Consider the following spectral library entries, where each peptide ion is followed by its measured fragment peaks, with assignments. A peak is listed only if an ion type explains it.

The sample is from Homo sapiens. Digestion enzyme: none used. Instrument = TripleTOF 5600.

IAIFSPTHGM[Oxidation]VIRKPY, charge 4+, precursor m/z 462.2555
#1 (157.136,474) <a2>
#2 (438.906,125) <y11^3>
#3 (578.316,209) <y15^3>
#4 (676.413,143) <y5>
#5 (775.476,146) <y6>
#6 (915.541,340) <y8-CH4SO>
#7 (979.528,153) <y8>
#8 (1217.650,162) <y10>
#9 (1401.737,550) <y12>
#10 (1484.803,232) <y13-CH4SO>
#11 (1548.791,1000) <y13>
#12 (1661.858,398) <y14>
Estimated probability: 99%